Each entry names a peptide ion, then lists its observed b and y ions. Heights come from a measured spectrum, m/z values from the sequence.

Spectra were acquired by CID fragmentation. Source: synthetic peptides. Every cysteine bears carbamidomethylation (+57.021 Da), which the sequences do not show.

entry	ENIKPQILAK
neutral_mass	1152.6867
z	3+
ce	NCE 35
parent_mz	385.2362
[147.113]=101 y1
[166.121]=105 y3(2+)
[218.150]=277 y2
[222.663]=159 y4(2+)
[243.140]=69 b4(2+)
[244.093]=127 b2
[286.692]=29 y5(2+)
[291.666]=11 b5(2+)
[331.234]=897 y3
[335.218]=3759 y6(2+)
[355.695]=82 b6(2+)
[357.177]=266 b3
[399.266]=9999 y7(2+)
[412.237]=15 b7(2+)
[444.318]=856 y4
[455.808]=1882 y8(2+)
[504.298]=116 b9(2+)
[512.829]=143 y9(2+)
[572.377]=58 y5
[582.325]=31 b5
[669.429]=87 y6
[823.467]=5 b7
[936.551]=5 b8

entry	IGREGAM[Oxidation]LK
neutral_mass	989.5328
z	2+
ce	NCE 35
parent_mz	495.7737
[147.113]=1886 y1
[171.113]=260 b2
[239.638]=65 y4(2+)
[257.143]=42 b5(2+)
[260.197]=3921 y2
[268.149]=32 y5(2+)
[292.661]=60 b6(2+)
[327.214]=1880 b3
[366.179]=2253 b7(2+)
[407.232]=1562 y3
[410.721]=999 y7(2+)
[422.721]=1258 b8(2+)
[439.232]=2485 y8(2+)
[456.257]=2424 b4
[478.269]=2800 y4
[513.278]=648 b5
[535.291]=1842 y5
[584.315]=2438 b6
[664.333]=1986 y6
[731.350]=9418 b7
[820.435]=241 y7
[844.435]=9999 b8
[877.456]=485 y8

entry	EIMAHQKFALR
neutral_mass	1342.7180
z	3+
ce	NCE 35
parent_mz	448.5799
[175.119]=366 y1
[180.124]=82 y3(2+)
[243.134]=571 b2
[253.658]=956 y4(2+)
[288.203]=457 y2
[317.705]=488 y5(2+)
[355.668]=55 b6(2+)
[359.240]=1277 y3
[374.174]=575 b3
[381.735]=1691 y6(2+)
[419.716]=168 b7(2+)
[445.212]=32 b4
[450.264]=1767 y7(2+)
[485.783]=4221 y8(2+)
[493.250]=216 b8(2+)
[506.309]=1992 y4
[551.303]=9999 y9(2+)
[582.270]=185 b5
[585.310]=259 b10(2+)
[607.845]=149 y10(2+)
[634.404]=305 y5
[710.329]=18 b6
[762.462]=94 y6
[838.424]=17 b7
[985.492]=4 b8

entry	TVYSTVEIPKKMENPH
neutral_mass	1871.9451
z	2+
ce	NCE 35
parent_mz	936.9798
[253.130]=24 y2
[364.187]=152 b3
[367.172]=367 y3
[451.219]=70 b4
[490.753]=242 y8(2+)
[496.215]=201 y4
[547.295]=81 y9(2+)
[552.266]=75 b5
[611.816]=56 y10(2+)
[627.255]=546 y5
[651.335]=251 b6
[661.350]=271 y11(2+)
[755.350]=1842 y6
[755.390]=1842 y13(2+)
[780.377]=923 b7
[810.919]=344 b14(2+)
[836.922]=2595 y14(2+)
[859.445]=6547 b15(2+)
[893.461]=906 b8
[980.498]=9999 y8
[990.514]=72 b9
[1093.582]=2422 y9
[1118.609]=26 b10
[1222.625]=2734 y10
[1246.704]=340 b11
[1321.693]=1074 y11
[1377.745]=316 b12
[1422.741]=362 y12
[1506.787]=837 b13
[1509.773]=296 y13
[1620.830]=2614 b14
[1672.836]=169 y14
[1717.883]=583 b15